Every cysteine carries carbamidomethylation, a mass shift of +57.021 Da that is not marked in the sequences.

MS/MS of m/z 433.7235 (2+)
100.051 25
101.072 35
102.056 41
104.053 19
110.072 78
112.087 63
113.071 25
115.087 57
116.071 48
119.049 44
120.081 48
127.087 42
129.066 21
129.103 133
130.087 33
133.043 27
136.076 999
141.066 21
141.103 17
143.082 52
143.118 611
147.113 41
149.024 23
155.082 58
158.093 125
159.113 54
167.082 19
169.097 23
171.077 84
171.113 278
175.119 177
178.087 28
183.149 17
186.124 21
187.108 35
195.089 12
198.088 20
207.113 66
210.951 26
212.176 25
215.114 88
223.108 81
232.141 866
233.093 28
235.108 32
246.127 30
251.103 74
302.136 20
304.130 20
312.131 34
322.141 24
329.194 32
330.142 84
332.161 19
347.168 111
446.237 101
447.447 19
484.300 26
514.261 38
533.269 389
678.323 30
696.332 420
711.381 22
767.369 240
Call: VAYSVDGR (high)
Mods: none
Explained intensity: 79%
Backbone bonds with an ion: 7 of 7
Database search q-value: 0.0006
Precursor neutral mass: 865.432 Da
Residues whose order the peaks leave open: none
Interpreted peaks: [(136.076, "immonium Y"), (232.141, "y2"), (143.118, "a2"), (696.332, "y6"), (533.269, "y5"), (171.113, "b2"), (767.369, "y7"), (175.119, "y1"), (158.093, "y1-NH3"), (347.168, "y3"), (446.237, "y4"), (215.114, "y2-NH3"), (330.142, "y3-NH3"), (223.108, "internal-YS-CO"), (251.103, "internal-YS"), (207.113, "internal-AY-CO"), (112.087, "immonium R-NH3"), (159.113, "internal-SV-CO"), (187.108, "internal-SV"), (235.108, "internal-AY"), (678.323, "y6-H2O"), (233.093, "internal-YS-H2O"), (322.141, "internal-AYS"), (169.097, "internal-SV-H2O"), (304.130, "internal-AYS-H2O"), (302.136, "internal-SVD")]

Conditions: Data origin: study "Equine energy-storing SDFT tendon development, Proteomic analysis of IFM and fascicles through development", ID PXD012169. Taxon: Equus caballus. Protease used: trypsin. The experiment used Q Exactive as its mass spectrometer.